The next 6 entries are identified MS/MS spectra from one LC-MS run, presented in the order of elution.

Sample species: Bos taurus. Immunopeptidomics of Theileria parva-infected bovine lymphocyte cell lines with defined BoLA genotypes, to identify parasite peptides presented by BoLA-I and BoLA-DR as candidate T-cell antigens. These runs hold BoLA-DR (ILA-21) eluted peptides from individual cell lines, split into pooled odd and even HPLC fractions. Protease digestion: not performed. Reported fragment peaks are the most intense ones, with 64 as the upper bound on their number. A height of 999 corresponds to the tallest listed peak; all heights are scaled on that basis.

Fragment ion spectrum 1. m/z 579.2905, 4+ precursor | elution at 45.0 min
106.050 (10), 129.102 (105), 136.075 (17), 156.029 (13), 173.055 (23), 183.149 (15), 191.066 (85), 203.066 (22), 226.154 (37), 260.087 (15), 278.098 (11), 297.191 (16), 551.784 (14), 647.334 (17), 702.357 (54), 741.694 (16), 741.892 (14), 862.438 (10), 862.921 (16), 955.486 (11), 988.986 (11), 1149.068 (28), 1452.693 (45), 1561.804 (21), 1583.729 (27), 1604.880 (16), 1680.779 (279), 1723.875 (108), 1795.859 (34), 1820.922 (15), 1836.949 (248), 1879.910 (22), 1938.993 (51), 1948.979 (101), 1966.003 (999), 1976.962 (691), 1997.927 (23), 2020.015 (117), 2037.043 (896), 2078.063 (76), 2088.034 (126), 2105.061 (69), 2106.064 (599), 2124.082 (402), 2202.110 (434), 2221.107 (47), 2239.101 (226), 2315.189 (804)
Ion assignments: 191.066 [y(2)]; 278.098 [y(3)]; 1723.875 [b(14)]; 862.438 [b(14)²⁺]; 1836.949 [b(15)]; 1966.003 [b(16)]; 2037.043 [b(17)]; 2124.082 [b(18)]; 2239.101 [b(19)]; 173.055 [y(2)-H2O]; 260.087 [y(3)-H2O]; 1948.979 [b(16)-NH3]; 2020.015 [b(17)-NH3]; 2106.064 [b(18)-H2O]; 2221.107 [b(19)-H2O]; 203.066 [internal SD]
Match: KIENHEGVRRFDEILEASDG, 0.90
Elemental formula: C98H156N30O35 | Bonds covered: 6 of 19 | Precursor neutral mass: 2313.133 Da
Likely also present: LPKPAKPMSQMRMATPMLMR/4 at m/z 579.56, with 647.334 [y(5)]; 1452.693 [y(12)]; 1583.729 [y(13)]; 1680.779 [y(14)]; 1879.910 [y(16)]; 1976.962 [y(17)]; 2105.061 [y(18)]; 2202.110 [y(19)]

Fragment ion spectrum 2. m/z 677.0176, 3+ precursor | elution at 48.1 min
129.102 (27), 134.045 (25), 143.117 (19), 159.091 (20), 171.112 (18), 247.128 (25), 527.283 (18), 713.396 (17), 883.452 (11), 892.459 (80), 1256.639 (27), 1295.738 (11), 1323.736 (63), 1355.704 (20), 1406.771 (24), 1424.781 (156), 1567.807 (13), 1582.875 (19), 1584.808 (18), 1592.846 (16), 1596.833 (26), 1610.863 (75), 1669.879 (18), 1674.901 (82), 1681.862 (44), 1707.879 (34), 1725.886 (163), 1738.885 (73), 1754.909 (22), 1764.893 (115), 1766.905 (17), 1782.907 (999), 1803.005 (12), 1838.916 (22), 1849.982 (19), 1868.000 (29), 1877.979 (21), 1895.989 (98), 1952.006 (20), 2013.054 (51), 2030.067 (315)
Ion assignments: 134.045 [y(1)]; 247.128 [y(2)]; 527.283 [b(5)]; 1323.736 [b(12)]; 1424.781 [b(13)]; 1610.863 [b(14)]; 1725.886 [b(15)]; 1782.907 [b(16)]; 1895.989 [b(17)]; 1584.808 [y(14)-NH3]; 1406.771 [b(13)-H2O]; 1592.846 [b(14)-H2O]; 1707.879 [b(15)-H2O]; 1764.893 [b(16)-H2O]; 883.452 [b(16)-NH3²⁺]; 1877.979 [b(17)-H2O]; 171.112 [a(2)]; 1295.738 [a(12)]; 1582.875 [a(14)]; 1754.909 [a(16)]; 1868.000 [a(17)]; 159.091 [immonium W]
Match: TPTQVKNRPTSITWDGLD, 0.90
Elemental formula: C88H141N25O30 | Bonds covered: 7 of 17 | Precursor neutral mass: 2028.031 Da

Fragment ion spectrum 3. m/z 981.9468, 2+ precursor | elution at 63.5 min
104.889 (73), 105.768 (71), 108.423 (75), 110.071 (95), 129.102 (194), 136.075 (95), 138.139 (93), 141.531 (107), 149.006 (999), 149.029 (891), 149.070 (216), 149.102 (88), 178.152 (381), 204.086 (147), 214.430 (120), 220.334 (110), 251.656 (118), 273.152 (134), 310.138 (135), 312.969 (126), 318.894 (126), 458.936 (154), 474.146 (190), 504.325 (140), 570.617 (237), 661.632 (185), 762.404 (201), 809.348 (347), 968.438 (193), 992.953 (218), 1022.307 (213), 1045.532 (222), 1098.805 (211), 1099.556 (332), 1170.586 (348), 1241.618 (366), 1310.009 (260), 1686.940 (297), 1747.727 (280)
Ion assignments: 310.138 [y(2)]; 1099.556 [y(8)]; 1170.586 [y(9)]; 1241.618 [y(10)]; 474.146 [b(5)]; 136.075 [immonium Y]
Match: DGADDTFAAYTRQQLYQ, 0.90
Elemental formula: C85H123N23O31 | Bonds covered: 5 of 16 | Precursor neutral mass: 1961.879 Da

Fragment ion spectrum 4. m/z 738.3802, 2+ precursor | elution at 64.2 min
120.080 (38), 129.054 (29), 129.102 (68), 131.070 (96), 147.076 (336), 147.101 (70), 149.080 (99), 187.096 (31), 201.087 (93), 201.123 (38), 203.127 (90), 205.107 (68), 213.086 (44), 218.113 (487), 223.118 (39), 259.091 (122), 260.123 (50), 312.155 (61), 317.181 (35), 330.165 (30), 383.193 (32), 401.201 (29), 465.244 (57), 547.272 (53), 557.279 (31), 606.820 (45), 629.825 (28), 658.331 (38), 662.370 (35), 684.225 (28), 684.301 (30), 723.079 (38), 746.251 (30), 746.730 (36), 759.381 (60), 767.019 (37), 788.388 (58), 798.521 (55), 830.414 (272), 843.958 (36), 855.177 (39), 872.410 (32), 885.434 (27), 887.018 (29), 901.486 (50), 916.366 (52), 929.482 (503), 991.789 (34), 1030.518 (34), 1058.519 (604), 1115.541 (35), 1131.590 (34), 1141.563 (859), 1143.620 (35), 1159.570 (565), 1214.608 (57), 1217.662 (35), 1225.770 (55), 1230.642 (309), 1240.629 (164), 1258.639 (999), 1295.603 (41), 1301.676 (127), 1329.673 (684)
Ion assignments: 147.076 [y(1)]; 218.113 [y(2)]; 317.181 [y(3)]; 547.272 [y(5)]; 658.331 [b(5)]; 759.381 [b(6)]; 830.414 [b(7)]; 929.482 [b(8)]; 465.244 [b(8)²⁺]; 1058.519 [b(9)]; 1159.570 [b(10)]; 1258.639 [b(11)]; 629.825 [b(11)²⁺]; 1329.673 [b(12)]; 201.087 [y(2)-NH3]; 401.201 [y(4)-NH3]; 1141.563 [b(10)-H2O]; 1240.629 [b(11)-H2O]; 201.123 [a(2)]; 901.486 [a(8)]; 1230.642 [a(11)]; 1301.676 [a(12)]; 312.155 [internal VET-H2O]; 330.165 [internal VET]
Match: DLRSWTAVETVAQ, 0.99
Elemental formula: C64H102N18O22 | Bonds covered: 8 of 12 | Precursor neutral mass: 1474.746 Da

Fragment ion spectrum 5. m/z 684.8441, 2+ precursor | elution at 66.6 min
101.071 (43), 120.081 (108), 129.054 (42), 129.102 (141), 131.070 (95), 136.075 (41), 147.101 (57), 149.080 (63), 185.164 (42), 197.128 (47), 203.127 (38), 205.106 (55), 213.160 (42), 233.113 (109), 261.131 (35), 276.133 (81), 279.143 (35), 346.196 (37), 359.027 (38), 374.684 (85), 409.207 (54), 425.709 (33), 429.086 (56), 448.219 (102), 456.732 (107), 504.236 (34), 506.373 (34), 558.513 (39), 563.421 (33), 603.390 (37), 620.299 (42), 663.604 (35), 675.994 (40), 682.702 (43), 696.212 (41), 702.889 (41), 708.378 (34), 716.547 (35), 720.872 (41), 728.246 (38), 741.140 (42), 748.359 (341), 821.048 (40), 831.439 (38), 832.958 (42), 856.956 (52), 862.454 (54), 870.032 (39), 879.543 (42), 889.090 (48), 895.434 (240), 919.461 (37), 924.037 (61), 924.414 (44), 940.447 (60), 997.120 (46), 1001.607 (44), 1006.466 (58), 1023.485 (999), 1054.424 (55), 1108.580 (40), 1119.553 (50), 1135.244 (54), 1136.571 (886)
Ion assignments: 233.113 [y(2)]; 346.196 [y(3)]; 197.128 [b(2)]; 409.207 [b(4)]; 620.299 [b(6)]; 748.359 [b(7)]; 895.434 [b(8)]; 1023.485 [b(9)]; 1136.571 [b(10)]; 1006.466 [b(9)-NH3]; 1119.553 [b(10)-NH3]; 1108.580 [a(10)]; 185.164 [internal LV-CO]; 213.160 [internal LV]; 276.133 [internal QF]; 101.071 [immonium Q]; 120.081 [immonium F]
Match: VPPDPNQFQLVD, 0.99
Elemental formula: C62H93N15O20 | Bonds covered: 7 of 11 | Precursor neutral mass: 1367.674 Da

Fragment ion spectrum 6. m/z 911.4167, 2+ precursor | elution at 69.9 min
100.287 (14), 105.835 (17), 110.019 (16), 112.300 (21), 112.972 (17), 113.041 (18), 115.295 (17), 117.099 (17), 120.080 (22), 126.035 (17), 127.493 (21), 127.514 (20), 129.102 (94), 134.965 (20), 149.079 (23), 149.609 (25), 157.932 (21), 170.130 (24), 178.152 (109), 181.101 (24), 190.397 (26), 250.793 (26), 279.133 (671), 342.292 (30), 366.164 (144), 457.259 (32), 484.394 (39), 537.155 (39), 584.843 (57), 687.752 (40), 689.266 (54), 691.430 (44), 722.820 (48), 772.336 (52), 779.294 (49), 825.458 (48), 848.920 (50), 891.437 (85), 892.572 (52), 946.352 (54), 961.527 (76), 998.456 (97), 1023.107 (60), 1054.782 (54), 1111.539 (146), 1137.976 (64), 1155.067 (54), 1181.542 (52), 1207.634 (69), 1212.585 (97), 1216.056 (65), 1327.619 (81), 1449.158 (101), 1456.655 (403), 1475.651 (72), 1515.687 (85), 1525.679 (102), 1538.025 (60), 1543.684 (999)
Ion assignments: 279.133 [y(2)]; 366.164 [y(3)]; 998.456 [b(8)]; 1111.539 [b(9)]; 1212.585 [b(10)]; 1327.619 [b(11)]; 1456.655 [b(12)]; 1543.684 [b(13)]; 1515.687 [y(12)-NH3]; 1525.679 [b(13)-H2O]; 120.080 [immonium F]
Match: DSSIRYFEITDESPY, 0.90
Elemental formula: C81H116N18O30 | Bonds covered: 6 of 14 | Precursor neutral mass: 1820.819 Da